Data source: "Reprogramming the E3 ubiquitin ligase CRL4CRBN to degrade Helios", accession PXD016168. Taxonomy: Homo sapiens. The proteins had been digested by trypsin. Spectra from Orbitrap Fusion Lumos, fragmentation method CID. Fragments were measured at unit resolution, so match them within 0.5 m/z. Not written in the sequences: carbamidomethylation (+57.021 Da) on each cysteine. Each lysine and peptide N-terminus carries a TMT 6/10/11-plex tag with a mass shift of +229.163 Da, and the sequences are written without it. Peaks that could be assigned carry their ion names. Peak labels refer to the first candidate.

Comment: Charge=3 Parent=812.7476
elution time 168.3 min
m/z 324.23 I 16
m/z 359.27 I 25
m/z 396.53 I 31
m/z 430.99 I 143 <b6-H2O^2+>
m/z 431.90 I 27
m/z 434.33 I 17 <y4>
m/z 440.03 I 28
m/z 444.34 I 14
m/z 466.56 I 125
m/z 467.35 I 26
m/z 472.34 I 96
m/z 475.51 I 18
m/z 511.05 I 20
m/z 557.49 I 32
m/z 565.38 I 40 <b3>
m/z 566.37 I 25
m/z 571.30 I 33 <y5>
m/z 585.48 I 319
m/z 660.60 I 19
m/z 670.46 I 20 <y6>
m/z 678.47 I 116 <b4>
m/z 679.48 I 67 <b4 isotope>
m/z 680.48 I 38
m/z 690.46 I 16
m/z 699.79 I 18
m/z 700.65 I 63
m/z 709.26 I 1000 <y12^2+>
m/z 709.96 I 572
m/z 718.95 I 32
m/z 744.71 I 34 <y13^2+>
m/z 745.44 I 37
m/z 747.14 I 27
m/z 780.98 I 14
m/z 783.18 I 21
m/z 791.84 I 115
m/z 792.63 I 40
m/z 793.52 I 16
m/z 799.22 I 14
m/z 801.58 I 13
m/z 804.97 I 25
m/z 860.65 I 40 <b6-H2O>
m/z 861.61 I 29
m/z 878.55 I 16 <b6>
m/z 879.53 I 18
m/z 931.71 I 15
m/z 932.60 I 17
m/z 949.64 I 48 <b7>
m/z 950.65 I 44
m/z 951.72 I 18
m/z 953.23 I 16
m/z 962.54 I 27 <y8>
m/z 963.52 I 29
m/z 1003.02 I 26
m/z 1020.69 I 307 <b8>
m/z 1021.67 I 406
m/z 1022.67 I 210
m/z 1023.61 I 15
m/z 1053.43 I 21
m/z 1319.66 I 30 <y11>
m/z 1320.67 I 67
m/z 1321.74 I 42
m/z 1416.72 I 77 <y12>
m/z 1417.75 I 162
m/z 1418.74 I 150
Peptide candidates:
1. GMFLISAAPPEMYEVHTASR, 99%
Mass error: +1.2 ppm | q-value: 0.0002 | Protein: Rho guanine nucleotide exchange factor 2 (ARHGEF2, Q92974) | Taxon: Homo sapiens | Measured neutral mass: 2435.221 Da | Residues the ladder does not order: G1-F3, I5-S6, P10-M12, Y13-E14, T17-R20